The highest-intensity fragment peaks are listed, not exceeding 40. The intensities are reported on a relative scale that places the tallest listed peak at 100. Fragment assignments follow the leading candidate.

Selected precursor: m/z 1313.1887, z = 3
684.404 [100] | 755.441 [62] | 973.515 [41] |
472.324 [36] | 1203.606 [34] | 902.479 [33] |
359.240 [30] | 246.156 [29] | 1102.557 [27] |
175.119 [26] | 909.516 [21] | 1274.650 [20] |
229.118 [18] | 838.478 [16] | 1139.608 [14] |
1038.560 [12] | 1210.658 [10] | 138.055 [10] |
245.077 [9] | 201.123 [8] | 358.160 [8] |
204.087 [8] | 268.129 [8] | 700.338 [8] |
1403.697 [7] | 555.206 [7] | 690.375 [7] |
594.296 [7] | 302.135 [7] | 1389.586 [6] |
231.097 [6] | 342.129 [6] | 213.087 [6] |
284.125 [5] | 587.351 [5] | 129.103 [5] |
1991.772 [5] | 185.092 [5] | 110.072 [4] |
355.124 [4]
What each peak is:
| m/z | ion |
|---|---|
| 110.072 | imm. H |
| 175.119 | y1 |
| 185.092 | internal-PS |
| 201.123 | a2 |
| 213.087 | internal-PD |
| 229.118 | b2 |
| 231.097 | internal-TE |
| 245.077 | internal-DE |
| 246.156 | y2 |
| 284.125 | internal-APD |
| 302.135 | internal-TEA |
| 342.129 | internal-DEP |
| 358.160 | b3 |
| 359.240 | y3 |
| 472.324 | y4 |
| 587.351 | y5 |
| 684.404 | y6 |
| 755.441 | y7 |
| 838.478 | y8-CH4SO |
| 902.479 | y8 |
| 909.516 | y9-CH4SO |
| 973.515 | y9 |
| 1038.560 | y10-CH4SO |
| 1102.557 | y10 |
| 1139.608 | y11-CH4SO |
| 1203.606 | y11 |
| 1274.650 | y12 |
| 1389.586 | b12 |
| 1991.772 | b18 |
Peptide: IDEPSTPYHSMMGDDEDAC[Carbamidomethyl]S[Phospho]DTEATEAM[Oxidation]APDILAR, 60%; IDEPSTPYHSMMGDDEDAC[Carbamidomethyl]SDT[Phospho]EATEAM[Oxidation]APDILAR, 15%; IDEPST[Phospho]PYHSMMGDDEDAC[Carbamidomethyl]SDTEATEAM[Oxidation]APDILAR, 10%; IDEPS[Phospho]TPYHSMMGDDEDAC[Carbamidomethyl]SDTEATEAM[Oxidation]APDILAR, 5%
The fragments leave the site open.
Organism: Homo sapiens

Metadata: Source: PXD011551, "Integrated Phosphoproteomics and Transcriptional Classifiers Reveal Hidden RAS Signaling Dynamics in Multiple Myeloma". Material from Homo sapiens was analysed. Experimental condition: health: multiple myeloma; strain: MM.1S; extract: phosphopeptide enrichment (Fe3+-IMAC). The proteins were cleaved with trypsin. Acquired on Q Exactive Plus with HCD.